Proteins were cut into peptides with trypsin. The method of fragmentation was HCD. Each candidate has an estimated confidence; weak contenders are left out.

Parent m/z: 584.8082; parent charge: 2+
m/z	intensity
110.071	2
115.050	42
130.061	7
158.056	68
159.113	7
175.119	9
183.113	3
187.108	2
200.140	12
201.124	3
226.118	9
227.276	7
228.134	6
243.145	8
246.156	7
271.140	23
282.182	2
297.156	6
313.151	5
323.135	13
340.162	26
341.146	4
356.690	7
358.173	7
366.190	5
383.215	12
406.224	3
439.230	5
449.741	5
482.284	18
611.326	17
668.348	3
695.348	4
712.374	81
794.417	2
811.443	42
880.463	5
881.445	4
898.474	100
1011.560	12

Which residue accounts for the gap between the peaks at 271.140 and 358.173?
Gap of 87.033 observed, consistent with residue mass 87.032 for serine (S).

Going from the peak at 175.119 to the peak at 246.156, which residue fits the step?
The match is alanine (A): gap 71.037, residue mass 71.037.

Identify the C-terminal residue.
Arginine, written R.

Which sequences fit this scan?
[+43.0058]-NISVTEVHAR
P(correct): 0.90

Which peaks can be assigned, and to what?
imm H = 110.071, a1 = 130.061, b1 = 158.056, internal SV-28 = 159.113, y1 = 175.119, internal IS-18 = 183.113, internal SV = 187.108, internal IS = 201.124, a2 = 243.145, y2 = 246.156, b2 = 271.140, b3-18 = 340.162, b3-17 = 341.146, y6^2 = 356.690, b3 = 358.173, y3-17 = 366.190, y3 = 383.215, y7^2 = 406.224, b4-18 = 439.230, y8^2 = 449.741, y4 = 482.284, y5 = 611.326, y6-17 = 695.348, y6 = 712.374, y7-17 = 794.417, y7 = 811.443, y8-18 = 880.463, y8-17 = 881.445, y8 = 898.474, y9 = 1011.560

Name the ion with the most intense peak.
Assignment for m/z 898.474: y8, i.e. the last 8 residues (SVTEVHAR), charge 1+.

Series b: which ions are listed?
b1, b2 and b3.